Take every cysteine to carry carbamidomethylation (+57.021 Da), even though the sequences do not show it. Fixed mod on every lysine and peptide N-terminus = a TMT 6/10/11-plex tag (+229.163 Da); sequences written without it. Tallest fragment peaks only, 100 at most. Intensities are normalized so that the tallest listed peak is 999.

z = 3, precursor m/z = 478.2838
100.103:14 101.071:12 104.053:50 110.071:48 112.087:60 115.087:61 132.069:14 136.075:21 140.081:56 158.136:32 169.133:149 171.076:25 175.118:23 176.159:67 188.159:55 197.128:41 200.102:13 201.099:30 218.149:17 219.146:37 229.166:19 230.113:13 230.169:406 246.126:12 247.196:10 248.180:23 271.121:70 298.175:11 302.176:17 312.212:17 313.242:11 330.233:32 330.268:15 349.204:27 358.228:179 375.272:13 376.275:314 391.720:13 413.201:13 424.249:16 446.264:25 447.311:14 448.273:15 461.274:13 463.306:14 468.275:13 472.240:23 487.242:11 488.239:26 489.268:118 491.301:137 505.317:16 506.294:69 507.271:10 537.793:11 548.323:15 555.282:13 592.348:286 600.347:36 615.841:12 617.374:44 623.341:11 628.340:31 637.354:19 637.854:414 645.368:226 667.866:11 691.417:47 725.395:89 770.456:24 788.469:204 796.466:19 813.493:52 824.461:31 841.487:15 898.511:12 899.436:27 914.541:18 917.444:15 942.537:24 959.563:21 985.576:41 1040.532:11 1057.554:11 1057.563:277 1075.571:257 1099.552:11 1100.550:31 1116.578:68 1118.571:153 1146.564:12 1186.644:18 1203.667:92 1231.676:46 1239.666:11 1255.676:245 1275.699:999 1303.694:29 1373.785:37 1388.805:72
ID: QMRPVTDK
Est. probability: 99%
Modified residues: only the fixed ones; Theoretical neutral mass: 1431.8274 Da; Share of listed intensity explained: 41%; From protein: H(+)-transporting two-sector ATPase (NEMVEDRAFT_v1g246966, A7SRN1); Organism: Nematostella vectensis
Fragment ions: 101.071 imm. Q, 104.053 imm. M, 112.087 imm. R-NH3, 230.169 intact tag, 298.175 PVT internal, 330.233 a1, 358.228 b1, 376.275 y1, 413.201 PVTD internal, 461.274 a2, 472.240 b2-NH3, 489.268 b2, 491.301 y2, 592.348 y3, 617.374 a3, 628.340 b3-NH3, 645.368 b3, 691.417 y4, 725.395 b4-NH3, 770.456 y5-H2O, 788.469 y5, 813.493 a5, 824.461 b5-NH3, 841.487 b5, 914.541 a6, 942.537 b6, 1040.532 b7-NH3, 1057.563 b7

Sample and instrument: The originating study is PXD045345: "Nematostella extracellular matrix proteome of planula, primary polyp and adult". Organism: Nematostella vectensis. Experimental condition: material: decellularized mesoglea (extracellular matrix). Peptides were produced with trypsin as the protease. The instrument was Q Exactive.